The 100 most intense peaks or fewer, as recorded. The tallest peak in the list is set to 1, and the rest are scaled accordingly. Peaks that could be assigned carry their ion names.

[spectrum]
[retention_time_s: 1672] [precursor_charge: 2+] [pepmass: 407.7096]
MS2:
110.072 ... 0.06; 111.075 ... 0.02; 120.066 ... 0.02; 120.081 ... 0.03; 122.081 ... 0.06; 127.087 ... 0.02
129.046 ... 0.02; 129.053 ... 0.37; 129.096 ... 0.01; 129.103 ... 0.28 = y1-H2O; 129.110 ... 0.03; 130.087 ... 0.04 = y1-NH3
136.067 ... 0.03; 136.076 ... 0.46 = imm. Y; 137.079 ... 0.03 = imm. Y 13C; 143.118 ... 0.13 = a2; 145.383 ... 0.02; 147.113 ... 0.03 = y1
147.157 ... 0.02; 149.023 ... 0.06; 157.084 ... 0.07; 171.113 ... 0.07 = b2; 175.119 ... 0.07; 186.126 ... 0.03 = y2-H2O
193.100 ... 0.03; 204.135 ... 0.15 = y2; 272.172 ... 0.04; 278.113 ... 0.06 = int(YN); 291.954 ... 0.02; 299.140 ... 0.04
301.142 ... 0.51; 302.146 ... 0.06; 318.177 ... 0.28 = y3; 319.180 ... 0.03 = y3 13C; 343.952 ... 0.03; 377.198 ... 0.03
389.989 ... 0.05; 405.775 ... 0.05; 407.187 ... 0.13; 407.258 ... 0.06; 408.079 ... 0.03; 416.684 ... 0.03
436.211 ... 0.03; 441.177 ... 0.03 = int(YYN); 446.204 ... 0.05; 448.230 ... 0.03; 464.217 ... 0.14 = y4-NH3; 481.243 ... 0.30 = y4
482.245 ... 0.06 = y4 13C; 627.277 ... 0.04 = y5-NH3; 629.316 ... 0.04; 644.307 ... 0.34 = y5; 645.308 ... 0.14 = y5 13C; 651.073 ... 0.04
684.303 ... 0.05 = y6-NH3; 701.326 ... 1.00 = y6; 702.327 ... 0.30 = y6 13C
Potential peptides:
1. LGYYNGK	near certain
Modified residues: none | Precursor error: +3.1 ppm | Bonds covered: 6 of 6 | Measured neutral mass: 813.405 Da | Residues the ladder does not order: none

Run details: Sample source (organism): Homo sapiens. Fragment ions were generated by HCD.